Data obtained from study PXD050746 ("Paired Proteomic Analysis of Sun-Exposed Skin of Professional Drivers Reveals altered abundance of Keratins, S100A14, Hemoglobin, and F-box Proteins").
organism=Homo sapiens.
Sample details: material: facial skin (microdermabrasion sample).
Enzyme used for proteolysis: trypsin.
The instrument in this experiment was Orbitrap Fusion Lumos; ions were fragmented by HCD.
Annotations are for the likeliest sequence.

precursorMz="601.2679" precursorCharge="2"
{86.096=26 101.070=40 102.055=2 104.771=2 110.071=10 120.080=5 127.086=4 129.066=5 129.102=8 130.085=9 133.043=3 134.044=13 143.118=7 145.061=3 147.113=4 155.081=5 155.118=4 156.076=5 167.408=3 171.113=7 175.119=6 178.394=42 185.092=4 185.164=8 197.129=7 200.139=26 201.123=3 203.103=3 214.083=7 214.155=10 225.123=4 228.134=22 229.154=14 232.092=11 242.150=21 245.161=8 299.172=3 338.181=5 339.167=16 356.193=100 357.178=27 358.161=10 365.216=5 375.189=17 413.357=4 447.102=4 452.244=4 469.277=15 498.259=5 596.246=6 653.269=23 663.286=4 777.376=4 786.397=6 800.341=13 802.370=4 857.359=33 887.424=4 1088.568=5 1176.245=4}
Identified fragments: y1 (175.119), y5 (596.246), y6 (653.269), y7 (800.341), y8 (857.359), b2 (145.061), b3 (232.092), b3-H2O (214.083), immonium L/I (86.096), immonium F (120.080), immonium C(cam) (133.043)
ID: SGSLGFGSSSC[+57.0215]R - very high, 99%
Modified residues: carbamidomethylation on C11 | Formula: C47H76N16O19S | Calculated mass: 1200.5193 Da | Precursor mass error: +1.6 ppm | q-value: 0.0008 | Peptide ends: one end was not made by the enzyme | Order not shown by the fragments: S1-G2, S8-C11